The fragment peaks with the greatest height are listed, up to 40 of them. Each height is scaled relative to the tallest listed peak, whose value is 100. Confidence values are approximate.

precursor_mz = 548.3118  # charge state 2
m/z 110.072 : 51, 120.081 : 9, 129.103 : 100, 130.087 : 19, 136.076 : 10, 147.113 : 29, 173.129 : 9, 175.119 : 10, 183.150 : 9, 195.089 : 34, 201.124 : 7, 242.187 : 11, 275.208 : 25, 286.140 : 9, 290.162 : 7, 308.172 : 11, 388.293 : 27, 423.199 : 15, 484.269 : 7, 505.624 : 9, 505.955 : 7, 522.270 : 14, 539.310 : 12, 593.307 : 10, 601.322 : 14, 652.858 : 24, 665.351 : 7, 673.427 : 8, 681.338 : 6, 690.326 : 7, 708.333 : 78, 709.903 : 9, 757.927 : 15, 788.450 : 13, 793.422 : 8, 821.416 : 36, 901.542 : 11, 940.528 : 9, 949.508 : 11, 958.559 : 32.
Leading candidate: HGIN(deam)VADIKK
How sure: near certain, 99%
Modified residues: deamidation on N4
Share of listed intensity explained: 78%
Protein match: Meiotic recombination protein DMC1/LIM15 homolog (DMC1, Q14565)
Residues: 30-39
Taxon: Homo sapiens
Neutral mass: 1094.609 Da
Residues whose order the peaks leave open: none
Explained peaks: 147.113 = y1 | 275.208 = y2 | 388.293 = y3 | 673.427 = y6 | 788.450 = y7 | 901.542 = y8 | 958.559 = y9 | 195.089 = b2 | 308.172 = b3 | 423.199 = b4 | 522.270 = b5 | 593.307 = b6 | 708.333 = b7 | 821.416 = b8 | 949.508 = b9 | 129.103 = y1-18 | 130.087 = y1-17 | 290.162 = b3-18 | 690.326 = b7-18 | 793.422 = a8 | 539.310 = precursor-18(2+) | 242.187 = internal IK | 286.140 = internal GIN(deam) | 110.072 = imm(H)

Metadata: Organism(s): Homo sapiens. The protease here was trypsin. The peptide ions were fragmented by HCD.